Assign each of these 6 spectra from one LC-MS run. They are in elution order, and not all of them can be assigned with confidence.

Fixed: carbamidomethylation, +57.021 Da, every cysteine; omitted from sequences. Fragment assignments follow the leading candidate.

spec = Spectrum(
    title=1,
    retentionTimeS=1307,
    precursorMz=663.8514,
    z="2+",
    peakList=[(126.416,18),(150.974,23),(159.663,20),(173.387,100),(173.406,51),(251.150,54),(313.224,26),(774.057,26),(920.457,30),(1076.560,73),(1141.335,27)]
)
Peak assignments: 920.457: y9; 1076.560: y11 +GV; 251.150: b2 +LH
Plausible peptides:
* LHGVTVATNMAGR (60%)

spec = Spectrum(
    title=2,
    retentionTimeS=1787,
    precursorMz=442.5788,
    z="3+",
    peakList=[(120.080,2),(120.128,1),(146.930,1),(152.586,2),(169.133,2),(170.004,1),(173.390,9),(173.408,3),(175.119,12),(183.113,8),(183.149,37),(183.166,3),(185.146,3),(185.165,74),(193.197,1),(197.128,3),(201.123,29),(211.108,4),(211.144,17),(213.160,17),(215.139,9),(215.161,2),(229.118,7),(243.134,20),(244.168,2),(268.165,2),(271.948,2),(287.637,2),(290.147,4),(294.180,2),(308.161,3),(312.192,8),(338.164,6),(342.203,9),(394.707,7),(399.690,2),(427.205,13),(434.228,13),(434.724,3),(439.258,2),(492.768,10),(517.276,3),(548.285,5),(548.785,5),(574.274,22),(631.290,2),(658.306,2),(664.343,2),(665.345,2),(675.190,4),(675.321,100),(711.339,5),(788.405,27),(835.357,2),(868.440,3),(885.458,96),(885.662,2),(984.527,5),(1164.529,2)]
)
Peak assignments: 175.119: y1 +R; 290.147: y2 +D; 427.205: y3 +H; 574.274: y4 +F; 287.637: y4++; 675.321: y5 +T; 338.164: y5++; 788.405: y6 +I; 394.707: y6++; 885.458: y7 +P; 984.527: y8 +V; 492.768: y8++; 213.160: b2 +VI; 342.203: b3 +E; 868.440: y7-NH3; 434.228: y7-H2O++; 434.724: y7-NH3++; 548.285: y9-H2O++; 185.165: a2; 169.133: VP-CO internal; 183.149: PI-CO internal; 197.128: VP internal; 201.123: EV-CO internal; 211.108: EV-H2O internal; 211.144: PI internal; 215.139: IT internal; 229.118: EV internal; 243.134: IE internal; 294.180: PIT-H2O internal; 312.192: PIT internal; 439.258: IEVP internal; 120.080: immonium F; 548.785: y9-H2O++ iso1
Plausible peptides:
* VIEVPITFHDR (99%)

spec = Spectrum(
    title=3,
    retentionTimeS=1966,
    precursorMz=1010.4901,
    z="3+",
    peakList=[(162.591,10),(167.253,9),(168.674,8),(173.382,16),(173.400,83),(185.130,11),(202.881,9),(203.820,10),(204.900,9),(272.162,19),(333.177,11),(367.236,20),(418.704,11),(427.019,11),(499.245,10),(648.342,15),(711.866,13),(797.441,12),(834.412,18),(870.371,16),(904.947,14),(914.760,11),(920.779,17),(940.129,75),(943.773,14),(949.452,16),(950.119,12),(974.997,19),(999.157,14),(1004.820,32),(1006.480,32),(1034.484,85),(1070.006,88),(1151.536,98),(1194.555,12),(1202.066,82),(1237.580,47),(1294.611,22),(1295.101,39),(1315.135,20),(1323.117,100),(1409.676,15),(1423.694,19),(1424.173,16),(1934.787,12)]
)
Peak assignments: 333.177: y3 +GEK; 648.342: y6 +LAM; 711.866: y13++; 904.947: y17++; 1034.484: y20++ +GSD; 1070.006: y21++ +A; 1151.536: y22++ +Y; 1202.066: y23++ +T; 1237.580: y24++ +A; 1294.611: y25++ +N; 1323.117: y26++ +G; 185.130: b2 +IA; 272.162: b3 +S; 367.236: b4-H2O; 1004.820: precursor-NH3+++
Plausible peptides:
* IASIGNATYAGSDSEAVVSYRPGDLAMGEK (90%)

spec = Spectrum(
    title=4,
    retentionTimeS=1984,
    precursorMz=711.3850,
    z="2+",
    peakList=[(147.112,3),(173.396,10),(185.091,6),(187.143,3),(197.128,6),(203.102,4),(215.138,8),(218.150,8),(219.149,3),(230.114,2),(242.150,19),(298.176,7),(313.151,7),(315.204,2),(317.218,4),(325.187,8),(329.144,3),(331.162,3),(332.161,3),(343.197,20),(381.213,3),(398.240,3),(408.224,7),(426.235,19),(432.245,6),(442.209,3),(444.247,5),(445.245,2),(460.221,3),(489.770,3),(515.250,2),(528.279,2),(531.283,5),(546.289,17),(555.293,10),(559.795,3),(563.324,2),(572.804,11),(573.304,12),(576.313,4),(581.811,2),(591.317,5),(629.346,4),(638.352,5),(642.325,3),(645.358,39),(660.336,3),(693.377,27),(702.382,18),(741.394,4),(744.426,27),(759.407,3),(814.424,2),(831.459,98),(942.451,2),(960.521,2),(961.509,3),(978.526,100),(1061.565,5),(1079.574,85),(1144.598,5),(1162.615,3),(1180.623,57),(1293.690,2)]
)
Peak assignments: 147.112: y1 +K; 218.150: y2 +A; 317.218: y3 +V; 432.245: y4 +D; 546.289: y5 +N; 645.358: y6 +V; 744.426: y7 +V; 831.459: y8 +S; 978.526: y9 +F; 489.770: y9++; 1079.574: y10 +T; 1180.623: y11 +T; 242.150: b3 +GAL; 343.197: b4 +T; 444.247: b5 +T; 591.317: b6 +F; 528.279: y5-H2O; 814.424: y8-NH3; 960.521: y9-H2O; 961.509: y9-NH3; 1061.565: y10-H2O; 531.283: y10-H2O++; 1162.615: y11-H2O; 581.811: y11-H2O++; 638.352: y12-H2O++; 325.187: b4-H2O; 426.235: b5-H2O; 573.304: b6-H2O; 660.336: b7-H2O; 759.407: b8-H2O; 315.204: a4; 702.382: precursor-H2O++; 185.091: TT-H2O internal; 187.143: LT-CO internal; 197.128: LT-H2O internal; 203.102: TT internal; 215.138: LT internal; 329.144: VND internal
Plausible peptides:
* GALTTFSVVNDVAK (99%)

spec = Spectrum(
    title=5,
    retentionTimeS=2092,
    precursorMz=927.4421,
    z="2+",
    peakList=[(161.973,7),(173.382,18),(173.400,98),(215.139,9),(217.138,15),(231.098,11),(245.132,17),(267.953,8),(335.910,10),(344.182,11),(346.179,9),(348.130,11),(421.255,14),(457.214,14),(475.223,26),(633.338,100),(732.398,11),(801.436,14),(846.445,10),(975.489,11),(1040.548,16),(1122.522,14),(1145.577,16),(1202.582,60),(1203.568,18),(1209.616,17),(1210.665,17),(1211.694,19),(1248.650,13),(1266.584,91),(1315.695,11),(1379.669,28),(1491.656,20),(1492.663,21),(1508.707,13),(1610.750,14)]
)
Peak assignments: 421.255: y3 +FVR; 633.338: y5 +PD; 732.398: y6 +V; 846.445: y7 +N; 975.489: y8 +E; 1122.522: y9 +M(ox); 1266.584: y11 +GS; 1379.669: y12 +I; 1508.707: y13 +E; 245.132: b2 +ML; 346.179: b3 +T; 475.223: b4 +E; 1202.582: y11-CH4SO; 457.214: b4-H2O; 217.138: a2; 215.139: LT internal; 231.098: TE internal; 344.182: LTE internal
Plausible peptides:
* MLTEIGSM(ox)ENVPDFVR (99%)

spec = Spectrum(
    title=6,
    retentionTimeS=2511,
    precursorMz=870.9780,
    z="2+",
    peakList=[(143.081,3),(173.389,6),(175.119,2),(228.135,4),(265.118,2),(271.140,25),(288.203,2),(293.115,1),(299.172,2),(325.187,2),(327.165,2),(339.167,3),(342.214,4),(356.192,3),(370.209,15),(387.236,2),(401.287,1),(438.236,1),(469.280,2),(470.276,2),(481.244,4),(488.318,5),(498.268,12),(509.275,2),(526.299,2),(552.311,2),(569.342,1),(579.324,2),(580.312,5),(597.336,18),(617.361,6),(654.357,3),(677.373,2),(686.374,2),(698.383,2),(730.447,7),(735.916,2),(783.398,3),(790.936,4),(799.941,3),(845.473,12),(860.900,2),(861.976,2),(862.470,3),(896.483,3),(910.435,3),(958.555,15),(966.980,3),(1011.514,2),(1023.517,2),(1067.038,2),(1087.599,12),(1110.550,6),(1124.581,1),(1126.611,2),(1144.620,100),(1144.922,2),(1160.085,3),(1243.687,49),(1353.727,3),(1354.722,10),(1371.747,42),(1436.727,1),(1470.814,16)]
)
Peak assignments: 175.119: y1 +R; 288.203: y2 +L; 401.287: y3 +L; 488.318: y4 +S; 617.361: y5 +E; 730.447: y6 +I; 845.473: y7 +D; 958.555: y8 +L; 1087.599: y9 +E; 1144.620: y10 +G; 1243.687: y11 +V; 1371.747: y12 +Q; 686.374: y12++; 1470.814: y13 +V; 735.916: y13++; 799.941: y14++ +Q; 143.081: b2 +AA; 271.140: b3 +Q; 370.209: b4 +V; 498.268: b5 +Q; 597.336: b6 +V; 654.357: b7 +G; 783.398: b8 +E; 896.483: b9 +L; 1011.514: b10 +D; 1126.611: y10-H2O; 1353.727: y12-H2O; 1354.722: y12-NH3; 677.373: y12-H2O++; 790.936: y14-H2O++; 481.244: b5-NH3; 579.324: b6-H2O; 580.312: b6-NH3; 1436.727: b14-NH3; 342.214: a4; 569.342: a6; 861.976: precursor-H2O++; 862.470: precursor-NH3++; 228.135: QV internal; 299.172: AQV internal; 356.192: QVQ internal
Plausible peptides:
* AAQVQVGELDIESLLR (99%)

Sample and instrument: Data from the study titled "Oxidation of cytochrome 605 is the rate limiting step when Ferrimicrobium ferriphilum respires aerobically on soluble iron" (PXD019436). Origin (species): Ferrimicrobium acidiphilum DSM 19497. Experimental condition: run type: fraction series; strain: DSM 19497; material: cells; fraction: basic reverse phase fraction 11. The digesting enzyme was trypsin. Acquisition details: instrument Orbitrap Fusion, fragmentation HCD.